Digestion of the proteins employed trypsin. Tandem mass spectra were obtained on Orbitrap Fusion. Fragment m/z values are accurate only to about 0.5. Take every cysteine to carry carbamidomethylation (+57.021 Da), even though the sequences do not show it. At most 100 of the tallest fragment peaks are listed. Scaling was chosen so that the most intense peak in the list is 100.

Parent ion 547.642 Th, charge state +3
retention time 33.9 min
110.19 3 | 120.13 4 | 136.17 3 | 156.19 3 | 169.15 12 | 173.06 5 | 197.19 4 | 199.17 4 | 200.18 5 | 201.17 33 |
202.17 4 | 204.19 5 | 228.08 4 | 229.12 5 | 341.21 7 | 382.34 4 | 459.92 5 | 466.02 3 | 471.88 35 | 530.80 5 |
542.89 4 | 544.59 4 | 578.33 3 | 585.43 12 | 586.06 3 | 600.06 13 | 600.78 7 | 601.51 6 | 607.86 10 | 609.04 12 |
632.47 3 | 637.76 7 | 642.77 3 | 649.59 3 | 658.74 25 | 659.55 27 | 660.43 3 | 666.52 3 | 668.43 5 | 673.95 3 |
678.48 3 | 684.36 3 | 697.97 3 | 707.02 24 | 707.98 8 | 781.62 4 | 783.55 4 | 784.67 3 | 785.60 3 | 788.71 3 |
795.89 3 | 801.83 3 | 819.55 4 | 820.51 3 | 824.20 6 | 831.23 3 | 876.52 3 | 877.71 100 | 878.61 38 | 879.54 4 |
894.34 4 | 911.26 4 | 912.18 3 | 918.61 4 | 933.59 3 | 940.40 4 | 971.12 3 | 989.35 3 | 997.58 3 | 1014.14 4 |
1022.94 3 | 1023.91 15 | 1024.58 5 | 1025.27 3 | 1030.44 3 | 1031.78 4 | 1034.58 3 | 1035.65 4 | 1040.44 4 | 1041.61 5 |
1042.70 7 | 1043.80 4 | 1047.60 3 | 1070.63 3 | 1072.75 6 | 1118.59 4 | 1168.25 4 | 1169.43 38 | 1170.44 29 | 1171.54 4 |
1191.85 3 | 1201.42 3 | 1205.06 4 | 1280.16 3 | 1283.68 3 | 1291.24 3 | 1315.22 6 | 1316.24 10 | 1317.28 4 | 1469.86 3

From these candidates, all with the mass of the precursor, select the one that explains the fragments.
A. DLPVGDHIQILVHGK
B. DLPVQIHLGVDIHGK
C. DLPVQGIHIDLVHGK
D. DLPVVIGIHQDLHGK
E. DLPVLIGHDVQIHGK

C fits best. Count of matched b and y ions: 11 for A, 12 for B, 15 for C, 10 for D and 10 for E.

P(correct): 0.99
Explained peaks: 110.19 [imm H], 201.17 [a2], 204.19 [y2], 229.12 [b2], 341.21 [y3], 459.92 [y8^2], 471.88 [y13^3], 600.06 [y11-H2O^2], 601.51 [b11^2], 609.04 [y11^2], 658.74 [y12^2], 668.43 [y6], 707.02 [y13^2], 918.61 [y8]